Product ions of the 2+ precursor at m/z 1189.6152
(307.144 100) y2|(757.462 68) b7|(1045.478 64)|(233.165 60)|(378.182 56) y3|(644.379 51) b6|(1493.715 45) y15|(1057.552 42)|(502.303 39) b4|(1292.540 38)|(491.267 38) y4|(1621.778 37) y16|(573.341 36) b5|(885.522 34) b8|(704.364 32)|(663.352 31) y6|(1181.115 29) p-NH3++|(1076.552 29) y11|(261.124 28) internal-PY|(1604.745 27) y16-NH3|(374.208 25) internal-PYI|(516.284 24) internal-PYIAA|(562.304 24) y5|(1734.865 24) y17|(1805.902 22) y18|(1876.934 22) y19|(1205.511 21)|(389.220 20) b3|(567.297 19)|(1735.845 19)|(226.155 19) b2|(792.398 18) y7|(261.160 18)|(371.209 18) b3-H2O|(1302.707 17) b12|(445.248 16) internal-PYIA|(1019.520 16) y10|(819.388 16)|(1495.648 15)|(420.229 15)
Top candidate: KPYIAAIQGSC[Carbamidomethyl]LGGGLETALAC[Carbamidomethyl]K
Assignment confidence: near certain, 99%
PTMs: carbamidomethylation on C11 and carbamidomethylation on C22
Chemical formula: C103H172N28O32S2
Theoretical neutral mass: 2377.2134 Da
Mass error: +1.0 ppm
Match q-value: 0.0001
Protein: Trifunctional enzyme subunit alpha, mitochondrial (692820, Q2F686)
Residues: 132-154
Species: Bombyx mori
Apparently also in the isolation window: FLC[Carbamidomethyl]DGSFHC[Carbamidomethyl]ADGQDELDC[Carbamidomethyl]FSC[Carbamidomethyl]PEDHFLC[Carbamidomethyl]K/3 at m/z 1189.47, with b2 261.160, y3 420.229, y4 567.297, y6 819.388, y8 1045.478, y9 1205.511, y10 1292.540

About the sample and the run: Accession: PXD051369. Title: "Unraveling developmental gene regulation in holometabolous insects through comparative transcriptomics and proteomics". Sample species: Bombyx mori. Sample conditions: material: whole animal; time: egg, freshly laid (white); stage: egg. Enzyme: trypsin. Run on Orbitrap Exploris 480, fragmented with HCD.